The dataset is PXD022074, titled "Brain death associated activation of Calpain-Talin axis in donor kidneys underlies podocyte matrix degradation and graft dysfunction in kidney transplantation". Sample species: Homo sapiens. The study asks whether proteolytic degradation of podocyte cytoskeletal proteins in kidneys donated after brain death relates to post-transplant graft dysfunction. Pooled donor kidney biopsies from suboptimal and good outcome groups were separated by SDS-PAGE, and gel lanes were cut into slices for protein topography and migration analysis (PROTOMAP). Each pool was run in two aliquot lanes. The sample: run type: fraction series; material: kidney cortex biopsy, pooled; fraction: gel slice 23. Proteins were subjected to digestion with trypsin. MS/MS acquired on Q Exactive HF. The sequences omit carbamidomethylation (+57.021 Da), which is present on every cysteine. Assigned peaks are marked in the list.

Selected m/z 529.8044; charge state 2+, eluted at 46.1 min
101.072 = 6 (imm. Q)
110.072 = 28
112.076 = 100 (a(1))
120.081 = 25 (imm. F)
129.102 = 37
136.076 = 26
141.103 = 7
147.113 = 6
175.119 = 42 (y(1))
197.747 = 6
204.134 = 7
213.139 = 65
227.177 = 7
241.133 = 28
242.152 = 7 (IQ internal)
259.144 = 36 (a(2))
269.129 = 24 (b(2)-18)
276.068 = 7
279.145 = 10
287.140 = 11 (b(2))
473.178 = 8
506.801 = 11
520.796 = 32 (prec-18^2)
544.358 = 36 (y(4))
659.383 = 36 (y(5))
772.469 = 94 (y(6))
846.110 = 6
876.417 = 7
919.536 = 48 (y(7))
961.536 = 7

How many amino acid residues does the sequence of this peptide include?
Peptide length = 8 residues.

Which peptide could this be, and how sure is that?
(ac)-PFLDIQKR (99%)